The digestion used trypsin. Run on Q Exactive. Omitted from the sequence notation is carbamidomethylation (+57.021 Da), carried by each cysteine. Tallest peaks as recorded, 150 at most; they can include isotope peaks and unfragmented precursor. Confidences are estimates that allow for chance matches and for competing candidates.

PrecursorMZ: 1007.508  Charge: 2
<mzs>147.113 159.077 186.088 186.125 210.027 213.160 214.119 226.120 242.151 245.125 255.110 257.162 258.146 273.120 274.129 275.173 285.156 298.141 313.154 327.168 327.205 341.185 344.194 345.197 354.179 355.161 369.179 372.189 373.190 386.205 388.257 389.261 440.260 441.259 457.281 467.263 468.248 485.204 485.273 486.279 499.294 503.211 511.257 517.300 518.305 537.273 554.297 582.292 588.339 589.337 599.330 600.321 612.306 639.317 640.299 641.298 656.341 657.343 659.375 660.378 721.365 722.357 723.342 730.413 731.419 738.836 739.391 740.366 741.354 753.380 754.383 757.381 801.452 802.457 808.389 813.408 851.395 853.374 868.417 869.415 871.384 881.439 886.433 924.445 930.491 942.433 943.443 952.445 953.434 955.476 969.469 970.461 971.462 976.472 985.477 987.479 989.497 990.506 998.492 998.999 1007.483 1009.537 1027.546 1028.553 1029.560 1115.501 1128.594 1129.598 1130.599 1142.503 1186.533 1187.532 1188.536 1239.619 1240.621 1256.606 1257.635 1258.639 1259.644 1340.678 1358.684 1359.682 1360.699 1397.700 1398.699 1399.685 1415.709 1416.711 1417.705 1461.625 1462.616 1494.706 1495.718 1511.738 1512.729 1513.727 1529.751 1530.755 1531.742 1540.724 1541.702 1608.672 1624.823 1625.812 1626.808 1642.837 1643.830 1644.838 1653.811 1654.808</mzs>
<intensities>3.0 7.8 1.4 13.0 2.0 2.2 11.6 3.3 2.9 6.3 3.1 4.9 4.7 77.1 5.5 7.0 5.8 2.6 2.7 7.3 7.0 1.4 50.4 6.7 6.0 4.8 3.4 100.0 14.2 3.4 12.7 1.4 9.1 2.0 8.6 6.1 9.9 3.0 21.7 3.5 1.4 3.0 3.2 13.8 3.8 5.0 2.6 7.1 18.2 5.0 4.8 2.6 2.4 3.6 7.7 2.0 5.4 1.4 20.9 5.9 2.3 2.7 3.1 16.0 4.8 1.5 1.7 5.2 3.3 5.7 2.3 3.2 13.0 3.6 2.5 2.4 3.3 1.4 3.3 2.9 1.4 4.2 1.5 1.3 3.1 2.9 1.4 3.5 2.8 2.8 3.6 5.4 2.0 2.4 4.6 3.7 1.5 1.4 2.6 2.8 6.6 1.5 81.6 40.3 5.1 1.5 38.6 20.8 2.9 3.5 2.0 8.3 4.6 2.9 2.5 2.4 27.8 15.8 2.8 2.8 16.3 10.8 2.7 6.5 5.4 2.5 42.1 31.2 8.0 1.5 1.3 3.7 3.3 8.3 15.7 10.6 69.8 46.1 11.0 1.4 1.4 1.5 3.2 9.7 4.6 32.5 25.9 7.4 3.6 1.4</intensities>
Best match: SANVINGTETPEAAAAELQK
Conf.: firm, 99%
Competing matches: n/a
Modifications: none
Chemical formula: C84H140N24O33
Matched intensity: 85%
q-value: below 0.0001
Measured neutral mass: 2013.001 Da
Order not fixed by the main ion series: S1-A2
Fragment matches: 147.11 (y1+) | 159.08 (b2+) | 186.09 (internal-AN) | 186.13 (internal-NV-CO) | 213.16 (internal-VI) | 214.12 (internal-NV) | 242.15 (internal-LQ) | 245.13 (a3+) | 255.11 (b3-H2O+) | 257.16 (y2-H2O+) | 258.15 (y2-NH3+) | 273.12 (b3+) | 275.17 (y2+) | 285.16 (internal-ANV) | 298.14 (internal-PEA) | 327.21 (internal-NVI) | 344.19 (a4+) | 345.20 (a4+ 13C) | 354.18 (b4-H2O+) | 355.16 (b4-NH3+) | 369.18 (internal-PEAA) | 372.19 (b4+) | 373.19 (b4+ 13C) | 386.21 (internal-INGT) | 388.26 (y3+) | 389.26 (y3+ 13C) | 457.28 (a5+) | 467.26 (b5-H2O+) | 468.25 (b5-NH3+) | 485.27 (b5+) | 486.28 (b5+ 13C) | 499.29 (y4-H2O+) | 511.26 (internal-PEAAAA) | 517.30 (y4+) | 518.31 (y4+ 13C) | 582.29 (b6-NH3+) | 588.34 (y5+) | 589.34 (y5+ 13C) | 639.32 (b7-NH3+) | 656.34 (b7+) | 657.34 (b7+ 13C) | 659.38 (y6+) | 660.38 (y6+ 13C) | 730.41 (y7+) | 731.42 (y7+ 13C) | 740.37 (b8-NH3+) | 757.38 (b8+) | 801.45 (y8+) | 802.46 (y8+ 13C) | 813.41 (y16-NH3++) | 868.42 (b9-H2O+) | 869.42 (b9-H2O+ 13C) | 886.43 (b9+) | 930.49 (y9+) | 955.48 (y19-NH3++) | 969.47 (b10-H2O+) | 987.48 (b10+) | 1009.54 (y10-H2O+) | 1027.55 (y10+) | 1028.55 (y10+ 13C) | 1029.56 (y10+ 13C2) | 1128.59 (y11+) | 1129.60 (y11+ 13C) | 1130.60 (y11+ 13C2) | 1239.62 (y12-H2O+) | 1240.62 (y12-H2O+ 13C) | 1257.64 (y12+) | 1258.64 (y12+ 13C) | 1259.64 (y12+ 13C2) | 1340.68 (y13-H2O+) | 1358.68 (y13+) | 1359.68 (y13+ 13C) | 1397.70 (y14-H2O+) | 1398.70 (y14-H2O+ 13C) | 1415.71 (y14+) | 1416.71 (y14+ 13C) | 1417.71 (y14+ 13C2) | 1511.74 (y15-H2O+) | 1512.73 (y15-NH3+) | 1513.73 (y15-NH3+ 13C) | 1529.75 (y15+) | 1530.76 (y15+ 13C) | 1624.82 (y16-H2O+) | 1625.81 (y16-NH3+) | 1626.81 (y16-NH3+ 13C) | 1642.84 (y16+) | 1643.83 (y16+ 13C) | 1644.84 (y16+ 13C2)